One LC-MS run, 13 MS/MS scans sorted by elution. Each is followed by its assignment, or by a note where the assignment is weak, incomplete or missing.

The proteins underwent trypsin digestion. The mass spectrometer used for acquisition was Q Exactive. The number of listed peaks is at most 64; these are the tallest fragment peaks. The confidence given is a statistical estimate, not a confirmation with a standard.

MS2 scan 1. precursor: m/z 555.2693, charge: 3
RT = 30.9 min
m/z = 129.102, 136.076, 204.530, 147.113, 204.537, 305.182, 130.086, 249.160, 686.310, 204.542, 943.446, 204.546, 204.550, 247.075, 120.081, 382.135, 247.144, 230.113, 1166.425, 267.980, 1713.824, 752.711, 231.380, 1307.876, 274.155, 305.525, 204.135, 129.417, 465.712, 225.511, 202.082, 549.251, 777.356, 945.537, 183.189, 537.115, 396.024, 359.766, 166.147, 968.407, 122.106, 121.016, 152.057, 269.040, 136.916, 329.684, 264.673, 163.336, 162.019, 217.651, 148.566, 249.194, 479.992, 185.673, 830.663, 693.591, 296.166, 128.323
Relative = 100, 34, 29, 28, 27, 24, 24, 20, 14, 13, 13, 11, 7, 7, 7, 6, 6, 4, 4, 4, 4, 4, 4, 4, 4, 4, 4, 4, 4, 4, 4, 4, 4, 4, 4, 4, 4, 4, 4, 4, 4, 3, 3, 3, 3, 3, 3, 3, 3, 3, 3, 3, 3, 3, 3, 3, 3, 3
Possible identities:
  KYLSNDGSLHEDTGK (fairly high)
Bond coverage: 6 of 14
Identified fragments:
y1-H2O 129.102
y1-NH3 130.086
imm(Y) 136.076
y1 147.113
y2 204.135
b2-H2O 274.155
y3 305.182
internal HED 382.135
y5 549.251
y6 686.310
y9 943.446

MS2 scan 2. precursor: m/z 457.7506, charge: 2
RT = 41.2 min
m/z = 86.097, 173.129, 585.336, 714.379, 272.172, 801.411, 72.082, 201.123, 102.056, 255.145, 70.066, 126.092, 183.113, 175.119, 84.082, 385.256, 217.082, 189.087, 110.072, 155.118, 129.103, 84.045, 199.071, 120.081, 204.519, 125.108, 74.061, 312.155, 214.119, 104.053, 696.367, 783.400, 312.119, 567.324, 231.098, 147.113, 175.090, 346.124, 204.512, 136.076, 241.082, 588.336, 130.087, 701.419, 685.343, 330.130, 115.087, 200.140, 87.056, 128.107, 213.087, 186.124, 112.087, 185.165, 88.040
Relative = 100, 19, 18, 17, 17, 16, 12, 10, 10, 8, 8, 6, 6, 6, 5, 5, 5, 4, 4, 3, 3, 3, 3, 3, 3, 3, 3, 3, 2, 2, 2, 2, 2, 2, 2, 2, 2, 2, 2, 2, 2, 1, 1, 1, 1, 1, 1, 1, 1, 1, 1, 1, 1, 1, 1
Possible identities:
  LSEEALPR (high)
Bond coverage: 6 of 7
Identified fragments:
imm(P) 70.066
imm(E-H2O) 84.045
imm(L/I) 86.097
imm(E) 102.056
imm(R-NH3) 112.087
a2 173.129
y1 175.119
b2-H2O 183.113
internal SE-CO 189.087
internal SE-H2O 199.071
b2 201.123
internal SE 217.082
y2-NH3 255.145
y2 272.172
internal EEA-H2O 312.119
b3-H2O 312.155
internal EEA 330.130
internal SEE 346.124
y3 385.256
y5-H2O 567.324
y5 585.336
y6-H2O 696.367
y6 714.379
y7-H2O 783.400
y7 801.411

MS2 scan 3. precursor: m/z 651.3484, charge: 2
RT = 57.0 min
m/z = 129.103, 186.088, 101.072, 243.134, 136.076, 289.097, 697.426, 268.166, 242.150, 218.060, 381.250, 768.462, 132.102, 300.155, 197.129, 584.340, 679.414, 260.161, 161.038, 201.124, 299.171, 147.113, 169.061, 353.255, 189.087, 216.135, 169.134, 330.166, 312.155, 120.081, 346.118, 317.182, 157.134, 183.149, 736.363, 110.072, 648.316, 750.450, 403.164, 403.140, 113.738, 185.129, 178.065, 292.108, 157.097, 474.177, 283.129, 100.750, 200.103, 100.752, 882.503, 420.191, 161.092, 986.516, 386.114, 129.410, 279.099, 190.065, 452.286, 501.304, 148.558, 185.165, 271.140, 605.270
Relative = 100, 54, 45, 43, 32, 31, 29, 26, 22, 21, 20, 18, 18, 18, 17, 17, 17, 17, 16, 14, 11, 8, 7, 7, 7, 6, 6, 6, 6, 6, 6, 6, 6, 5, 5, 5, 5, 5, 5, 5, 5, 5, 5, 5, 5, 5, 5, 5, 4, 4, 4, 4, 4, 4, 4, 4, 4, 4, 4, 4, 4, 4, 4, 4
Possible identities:
  TSKPVAIANCGQL (high)
Bond coverage: 8 of 12
Identified fragments:
imm(Q) 101.072
y1 132.102
a2 161.092
b2 189.087
y2-H2O 242.150
y2-NH3 243.134
y2 260.161
internal PVA 268.166
internal ANC 289.097
b3-H2O 299.171
b3-NH3 300.155
b3 317.182
internal ANCG 346.118
internal PVAI 381.250
internal NCGQ 403.140
y4-NH3 403.164
y4 420.191
internal PVAIA 452.286
b6 584.340
y6 605.270
b7-H2O 679.414
b7 697.426
b8-H2O 750.450
b8 768.462
b9 882.503

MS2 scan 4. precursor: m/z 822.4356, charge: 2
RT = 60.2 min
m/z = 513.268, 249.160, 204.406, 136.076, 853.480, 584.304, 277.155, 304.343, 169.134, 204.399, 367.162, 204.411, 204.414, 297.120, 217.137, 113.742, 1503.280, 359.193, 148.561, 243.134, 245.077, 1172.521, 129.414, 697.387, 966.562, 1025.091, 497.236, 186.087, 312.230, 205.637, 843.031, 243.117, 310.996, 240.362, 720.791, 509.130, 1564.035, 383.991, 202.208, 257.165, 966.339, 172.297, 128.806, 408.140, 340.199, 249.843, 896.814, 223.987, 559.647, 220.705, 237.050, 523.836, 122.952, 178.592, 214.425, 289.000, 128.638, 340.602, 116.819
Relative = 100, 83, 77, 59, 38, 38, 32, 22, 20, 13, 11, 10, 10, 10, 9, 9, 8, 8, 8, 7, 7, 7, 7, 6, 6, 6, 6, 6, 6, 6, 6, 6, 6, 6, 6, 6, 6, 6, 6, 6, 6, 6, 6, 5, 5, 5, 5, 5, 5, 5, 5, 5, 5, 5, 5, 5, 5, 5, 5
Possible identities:
  YIEGQSIGVIAPGPDK (fairly high)
Bond coverage: 7 of 15
Identified fragments:
imm(Y) 136.076
internal GQ 186.087
internal IE 243.134
a2 249.160
b2 277.155
y3 359.193
internal PGPD 367.162
y5 513.268
y6 584.304
y7 697.387
y9 853.480
y10 966.562

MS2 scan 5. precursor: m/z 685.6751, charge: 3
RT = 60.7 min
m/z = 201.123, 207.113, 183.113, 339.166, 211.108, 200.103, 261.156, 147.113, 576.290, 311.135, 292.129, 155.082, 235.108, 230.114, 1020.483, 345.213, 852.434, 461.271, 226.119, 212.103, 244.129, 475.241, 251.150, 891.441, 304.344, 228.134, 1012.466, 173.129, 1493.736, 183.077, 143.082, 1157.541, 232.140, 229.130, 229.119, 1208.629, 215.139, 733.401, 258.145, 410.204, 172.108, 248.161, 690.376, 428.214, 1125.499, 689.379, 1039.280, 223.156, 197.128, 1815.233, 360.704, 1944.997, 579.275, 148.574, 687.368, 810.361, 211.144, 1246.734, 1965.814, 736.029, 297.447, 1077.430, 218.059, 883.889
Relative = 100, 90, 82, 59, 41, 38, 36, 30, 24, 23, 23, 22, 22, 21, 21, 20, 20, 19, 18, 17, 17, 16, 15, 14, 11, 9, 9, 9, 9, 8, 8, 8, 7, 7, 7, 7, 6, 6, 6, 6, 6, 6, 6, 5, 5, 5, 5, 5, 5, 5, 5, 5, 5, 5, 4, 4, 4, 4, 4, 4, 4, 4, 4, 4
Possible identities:
  EVQAQIDLHESDIDSLNK as its M+1 isotope (high)
Bond coverage: 9 of 17
Identified fragments:
y1 147.113
a2 201.123
b2-H2O 211.108
b2 229.119
y2-NH3 244.129
y2 261.156
b3-H2O 339.166
b4-H2O 410.204
b4 428.214
y4 461.271
y10^2 579.275
y6 689.379
y8 891.441
y9 1020.483
y10 1157.541

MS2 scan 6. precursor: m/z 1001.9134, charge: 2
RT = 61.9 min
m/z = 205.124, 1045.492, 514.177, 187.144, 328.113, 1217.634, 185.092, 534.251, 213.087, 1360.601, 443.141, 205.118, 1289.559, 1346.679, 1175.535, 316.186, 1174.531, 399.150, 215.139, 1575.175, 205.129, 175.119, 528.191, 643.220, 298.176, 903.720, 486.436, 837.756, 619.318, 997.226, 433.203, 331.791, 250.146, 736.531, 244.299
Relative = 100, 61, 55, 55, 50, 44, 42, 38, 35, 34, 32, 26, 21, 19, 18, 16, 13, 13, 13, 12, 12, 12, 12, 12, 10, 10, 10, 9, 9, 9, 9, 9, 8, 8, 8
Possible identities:
  [Delta:H(2)C(2)]-DADDAEADEPEWVTEER (fairly high)
Bond coverage: 11 of 16
Identified fragments:
y1 175.119
a2 185.092
b2 213.087
b3 328.113
y3 433.203
b4 443.141
b5 514.177
y4 534.251
b6 643.220
y8 1045.492
y9 1174.531
y9+i 1175.535
y10 1289.559
y11 1360.601

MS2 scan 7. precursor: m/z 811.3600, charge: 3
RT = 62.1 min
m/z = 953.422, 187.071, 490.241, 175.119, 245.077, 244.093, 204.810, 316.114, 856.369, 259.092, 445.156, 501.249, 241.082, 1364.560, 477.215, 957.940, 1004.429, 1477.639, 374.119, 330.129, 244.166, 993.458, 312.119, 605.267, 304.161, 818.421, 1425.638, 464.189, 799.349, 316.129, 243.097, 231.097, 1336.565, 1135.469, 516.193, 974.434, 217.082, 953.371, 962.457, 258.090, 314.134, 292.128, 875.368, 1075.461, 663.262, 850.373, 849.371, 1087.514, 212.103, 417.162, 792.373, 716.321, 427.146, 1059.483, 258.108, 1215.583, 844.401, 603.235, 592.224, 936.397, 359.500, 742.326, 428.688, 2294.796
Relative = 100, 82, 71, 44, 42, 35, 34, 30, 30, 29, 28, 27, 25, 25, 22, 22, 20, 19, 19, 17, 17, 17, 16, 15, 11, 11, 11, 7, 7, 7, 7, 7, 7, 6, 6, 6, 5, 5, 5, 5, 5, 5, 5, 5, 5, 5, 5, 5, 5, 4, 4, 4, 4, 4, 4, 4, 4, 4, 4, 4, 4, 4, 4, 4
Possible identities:
  ADEEAFVSDRDELPGGHDWER as its M+2 isotope (high)
Bond coverage: 14 of 20
Identified fragments:
y1 175.119
b2 187.071
internal PGG 212.103
internal DE-CO 217.082
internal EE-CO 231.097
internal EE-H2O 241.082
internal DE 245.077
internal EE 259.092
y2 304.161
internal EEA-H2O 312.119
b3 316.114
internal WE 316.129
internal EEA 330.129
internal DEE 374.119
a4 417.162
b4-H2O 427.146
y7^2 428.688
b4 445.156
internal PGGHD 464.189
y8^2 477.215
y3 490.241
b5 516.193
y4 605.267
b6 663.262
y5 742.326
y6 799.349
y7 856.369
y8-NH3 936.397
y8 953.422
y16^2 957.940
y17^2 993.458
a12 1336.565
b12 1364.560
b13 1477.639

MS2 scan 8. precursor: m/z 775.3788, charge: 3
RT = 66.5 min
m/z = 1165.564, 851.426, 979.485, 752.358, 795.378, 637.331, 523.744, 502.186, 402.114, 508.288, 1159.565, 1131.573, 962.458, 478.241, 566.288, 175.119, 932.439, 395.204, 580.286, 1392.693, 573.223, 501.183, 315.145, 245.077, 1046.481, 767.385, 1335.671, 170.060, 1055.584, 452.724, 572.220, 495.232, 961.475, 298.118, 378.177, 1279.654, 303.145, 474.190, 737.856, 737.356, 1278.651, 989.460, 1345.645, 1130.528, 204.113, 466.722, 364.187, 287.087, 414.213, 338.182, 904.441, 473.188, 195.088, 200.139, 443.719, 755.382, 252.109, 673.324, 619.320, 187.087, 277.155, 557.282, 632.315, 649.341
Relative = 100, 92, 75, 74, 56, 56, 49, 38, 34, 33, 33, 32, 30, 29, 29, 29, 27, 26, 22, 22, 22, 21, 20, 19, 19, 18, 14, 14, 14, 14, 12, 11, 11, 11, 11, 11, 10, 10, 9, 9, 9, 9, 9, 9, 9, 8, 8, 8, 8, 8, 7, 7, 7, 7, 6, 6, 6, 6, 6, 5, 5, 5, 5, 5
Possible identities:
  GTYRPGYHGGIWQVDEIGYR (high)
Bond coverage: 15 of 19
Identified fragments:
y1 175.119
internal HG 195.088
internal DE 245.077
internal HGG 252.109
internal WQ 315.145
y2 338.182
y3-NH3 378.177
y3 395.204
internal WQV 414.213
b8^2 466.722
b4 478.241
b9^2 495.232
y4 508.288
b10^2 523.744
b5-H2O 557.282
b11^2 580.286
y5-H2O 619.320
b6 632.315
y5 637.331
b12^2 673.324
b13^2 737.356
b13^2+i 737.856
y6 752.358
a7 767.385
b7 795.378
y7 851.426
a8 904.441
b8 932.439
y8-H2O 961.475
y8-NH3 962.458
y8 979.485
b9 989.460
b10 1046.481
a11 1131.573
b11 1159.565
y9 1165.564
y10 1278.651
y10+i 1279.654
y11 1335.671
b12 1345.645
y12 1392.693

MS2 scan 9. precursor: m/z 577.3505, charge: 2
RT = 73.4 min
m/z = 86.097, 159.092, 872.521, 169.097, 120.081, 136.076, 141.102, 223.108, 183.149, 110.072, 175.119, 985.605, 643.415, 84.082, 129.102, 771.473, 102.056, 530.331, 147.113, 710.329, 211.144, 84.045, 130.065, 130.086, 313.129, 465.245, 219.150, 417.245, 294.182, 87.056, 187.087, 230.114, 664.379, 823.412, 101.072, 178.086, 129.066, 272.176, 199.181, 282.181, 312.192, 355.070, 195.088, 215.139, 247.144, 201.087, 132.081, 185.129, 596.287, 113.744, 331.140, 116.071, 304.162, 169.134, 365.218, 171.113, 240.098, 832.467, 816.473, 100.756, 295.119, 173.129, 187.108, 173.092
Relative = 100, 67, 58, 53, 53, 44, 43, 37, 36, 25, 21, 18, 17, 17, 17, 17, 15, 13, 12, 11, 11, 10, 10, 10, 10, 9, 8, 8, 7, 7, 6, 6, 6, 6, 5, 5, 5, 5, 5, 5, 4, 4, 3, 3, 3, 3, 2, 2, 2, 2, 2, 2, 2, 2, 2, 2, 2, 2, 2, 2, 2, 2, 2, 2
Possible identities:
  APITQLLIER (medium)
Identified fragments:
imm(E-H2O) 84.045
imm(L/I) 86.097
imm(Q) 101.072
imm(E) 102.056
a2 141.102
b2 169.097
y1 175.119
internal PI-CO 183.149
internal PI 211.144
internal IT 215.139
internal TQ 230.114
b3 282.181
internal PIT-H2O 294.182
y2 304.162
internal PIT 312.192
b4-H2O 365.218
y3 417.245
y4 530.331
y5 643.415
y6 771.473
y7 872.521
y8 985.605

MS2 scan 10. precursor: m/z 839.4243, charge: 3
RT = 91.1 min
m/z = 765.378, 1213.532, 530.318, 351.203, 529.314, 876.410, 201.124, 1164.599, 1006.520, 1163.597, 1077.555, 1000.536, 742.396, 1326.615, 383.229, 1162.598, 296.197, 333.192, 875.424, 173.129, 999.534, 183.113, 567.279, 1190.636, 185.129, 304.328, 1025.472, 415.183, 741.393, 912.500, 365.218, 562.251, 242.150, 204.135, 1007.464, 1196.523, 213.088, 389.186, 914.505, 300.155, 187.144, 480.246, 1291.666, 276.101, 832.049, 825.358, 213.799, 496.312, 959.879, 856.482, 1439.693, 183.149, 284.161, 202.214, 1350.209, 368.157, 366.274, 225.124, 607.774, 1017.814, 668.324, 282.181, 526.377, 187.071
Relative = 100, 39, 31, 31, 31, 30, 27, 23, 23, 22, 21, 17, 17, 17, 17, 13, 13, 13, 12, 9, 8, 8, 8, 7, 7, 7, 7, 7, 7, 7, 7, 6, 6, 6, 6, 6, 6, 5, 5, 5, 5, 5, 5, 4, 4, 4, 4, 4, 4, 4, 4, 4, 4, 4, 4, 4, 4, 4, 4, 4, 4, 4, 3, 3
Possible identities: none found

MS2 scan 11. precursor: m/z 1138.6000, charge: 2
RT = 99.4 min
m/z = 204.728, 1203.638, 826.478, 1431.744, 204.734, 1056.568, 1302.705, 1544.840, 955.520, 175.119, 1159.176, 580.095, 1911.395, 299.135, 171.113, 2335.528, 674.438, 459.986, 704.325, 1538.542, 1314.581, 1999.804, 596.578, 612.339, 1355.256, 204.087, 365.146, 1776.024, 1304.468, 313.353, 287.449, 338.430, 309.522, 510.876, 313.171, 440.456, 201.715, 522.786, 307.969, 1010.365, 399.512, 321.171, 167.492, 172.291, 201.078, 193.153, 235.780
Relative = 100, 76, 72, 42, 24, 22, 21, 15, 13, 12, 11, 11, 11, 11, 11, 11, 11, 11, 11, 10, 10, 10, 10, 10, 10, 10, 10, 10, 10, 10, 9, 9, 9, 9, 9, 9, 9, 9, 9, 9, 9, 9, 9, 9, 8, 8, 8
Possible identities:
  GIVPSNYLEVFTEPEVQVVR as its M+1 isotope (low)
  GIVPSN[Deamidated]YLEVFTEPEVQVVR (very low)
Identified fragments (best match):
b2 171.113
y1 175.119
internal PSN 299.135
internal SNY 365.146
internal PSNYLE 704.325
y7 826.478
y8 955.520
y9 1056.568
y10 1203.638
y11 1302.705
y12 1431.744
y13 1544.840

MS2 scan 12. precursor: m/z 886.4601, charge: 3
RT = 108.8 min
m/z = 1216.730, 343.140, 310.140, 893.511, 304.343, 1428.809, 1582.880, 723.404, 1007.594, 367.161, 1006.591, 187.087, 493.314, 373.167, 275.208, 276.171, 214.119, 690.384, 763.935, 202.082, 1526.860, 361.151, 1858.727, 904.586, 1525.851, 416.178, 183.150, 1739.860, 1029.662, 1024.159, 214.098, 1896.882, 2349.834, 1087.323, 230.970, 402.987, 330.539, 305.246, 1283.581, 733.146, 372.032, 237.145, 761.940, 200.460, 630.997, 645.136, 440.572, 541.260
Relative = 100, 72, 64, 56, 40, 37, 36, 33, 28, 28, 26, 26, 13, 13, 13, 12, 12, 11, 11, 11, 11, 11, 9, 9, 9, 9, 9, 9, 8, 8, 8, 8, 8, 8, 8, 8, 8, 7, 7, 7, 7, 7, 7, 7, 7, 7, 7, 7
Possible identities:
  SSWWSNVDLGPPDPILGITEAFKK (fairly high)
Bond coverage: 10 of 23
Identified fragments:
internal SN 202.082
internal NV 214.119
y2 275.208
internal FK 276.171
internal PPD 310.140
b3-H2O 343.140
b3 361.151
internal GPPD 367.161
internal WW 373.167
internal SNVD 416.178
y4 493.314
y6 723.404
y8 893.511
y9 1006.591
y9+i 1007.594
y11 1216.730
y13 1428.809
y14 1525.851
y14+i 1526.860
y15 1582.880

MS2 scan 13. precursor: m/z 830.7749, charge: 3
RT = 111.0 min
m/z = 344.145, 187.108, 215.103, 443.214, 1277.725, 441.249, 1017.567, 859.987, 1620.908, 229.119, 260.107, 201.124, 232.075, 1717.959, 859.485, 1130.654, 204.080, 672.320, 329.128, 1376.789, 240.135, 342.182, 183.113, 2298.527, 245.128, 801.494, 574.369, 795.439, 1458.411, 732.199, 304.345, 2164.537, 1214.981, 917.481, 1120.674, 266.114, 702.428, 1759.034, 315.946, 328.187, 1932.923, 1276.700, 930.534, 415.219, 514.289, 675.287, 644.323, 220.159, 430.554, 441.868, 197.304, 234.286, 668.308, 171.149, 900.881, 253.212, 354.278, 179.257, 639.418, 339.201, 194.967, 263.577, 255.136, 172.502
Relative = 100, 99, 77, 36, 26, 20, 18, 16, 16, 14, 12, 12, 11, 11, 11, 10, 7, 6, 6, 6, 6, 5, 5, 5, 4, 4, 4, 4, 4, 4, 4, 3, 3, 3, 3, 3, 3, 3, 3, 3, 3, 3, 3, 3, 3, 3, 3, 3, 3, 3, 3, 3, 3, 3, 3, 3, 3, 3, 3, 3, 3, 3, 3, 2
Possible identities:
  DVEVVC[Carbamidomethyl]APPFVFLSEVQGSLR[Methyl]K (medium)
Identified fragments:
internal LS-H2O 183.113
a2 187.108
internal LS 201.124
internal C[Carbamidomethyl]A-CO 204.080
b2 215.103
internal VE 229.119
internal C[Carbamidomethyl]A 232.075
internal PF 245.128
internal VC[Carbamidomethyl] 260.107
internal VEV 328.187
internal C[Carbamidomethyl]AP 329.128
internal PPF 342.182
b3 344.145
a4 415.219
internal PPFV 441.249
b4 443.214
y5 574.369
y6 702.428
y7 801.494
y15^2 859.485
y15^2+i 859.987
y8 930.534
y9 1017.567
y10 1130.654
y11 1277.725
y12 1376.789
y14 1620.908
y15 1717.959